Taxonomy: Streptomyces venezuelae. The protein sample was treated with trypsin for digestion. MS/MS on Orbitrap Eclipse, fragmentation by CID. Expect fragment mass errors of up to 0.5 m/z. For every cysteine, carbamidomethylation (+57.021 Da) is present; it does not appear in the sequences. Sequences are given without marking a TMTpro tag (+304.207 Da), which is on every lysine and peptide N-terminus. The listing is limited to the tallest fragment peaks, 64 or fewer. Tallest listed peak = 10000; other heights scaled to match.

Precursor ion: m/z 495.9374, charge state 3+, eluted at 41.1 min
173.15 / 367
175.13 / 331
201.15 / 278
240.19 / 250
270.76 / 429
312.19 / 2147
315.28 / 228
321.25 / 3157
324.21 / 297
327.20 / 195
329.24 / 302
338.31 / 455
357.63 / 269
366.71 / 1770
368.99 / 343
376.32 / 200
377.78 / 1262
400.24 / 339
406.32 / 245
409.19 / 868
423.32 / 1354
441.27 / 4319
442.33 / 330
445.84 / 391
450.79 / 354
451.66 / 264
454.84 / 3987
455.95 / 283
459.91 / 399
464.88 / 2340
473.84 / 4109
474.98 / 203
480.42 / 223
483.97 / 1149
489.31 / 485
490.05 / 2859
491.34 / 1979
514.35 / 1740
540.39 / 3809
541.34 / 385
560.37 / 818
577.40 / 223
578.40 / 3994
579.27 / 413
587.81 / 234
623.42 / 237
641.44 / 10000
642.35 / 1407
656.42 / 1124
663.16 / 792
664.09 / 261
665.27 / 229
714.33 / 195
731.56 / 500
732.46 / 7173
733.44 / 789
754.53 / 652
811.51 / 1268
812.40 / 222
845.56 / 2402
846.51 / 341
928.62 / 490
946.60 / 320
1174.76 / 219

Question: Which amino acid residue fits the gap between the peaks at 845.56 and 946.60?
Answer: It works out to 101.04, which fits threonine (T) (residue mass 101.05).

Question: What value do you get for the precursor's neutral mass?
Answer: 1484.790 Da, obtained as 3 × (m/z − 1.00728).

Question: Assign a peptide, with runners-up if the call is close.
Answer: ADSPGITVEHR
Conf.: 0.99

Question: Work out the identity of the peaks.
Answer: y5 641.44 | b5 732.46 | y3 441.27 | b7++ 473.84 | b3 578.40 | y8++ 454.84 | y4 540.39 | y5++ 321.25 | b6 845.56 | b7-H2O++ 464.88 | y2 312.19 | b2 491.34 | b5++ 366.71 | b8-H2O++ 514.35 | y5 isotope 642.35 | b6++ or y3-H2O 423.32 | y7 811.51 | y6++ 377.78 | b10++ 656.42 | b3-H2O 560.37 | b5 isotope 733.44 | y6 754.53 | b7-H2O 928.62 | y4++ 270.76 | b3 isotope 579.27 | y8-H2O++ 445.84 | y4 isotope 541.34 | b6 isotope 846.51 | y1 175.13 | y3 isotope 442.33 | b7 946.60 | y7++ 406.32 | y5-H2O 623.42 | b9++ 587.81 | y7 isotope 812.40 | b9 1174.76 | b1 376.32

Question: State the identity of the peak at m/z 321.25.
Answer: The signal at m/z 321.25 is annotated y5++: the last 5 residues (TVEHR), charge 2+.

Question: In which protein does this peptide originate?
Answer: Acyl-CoA dehydrogenase (DEJ51_24465, A0A5P2DP22), residues 247 to 257 (other genes whose proteins hold it: 2).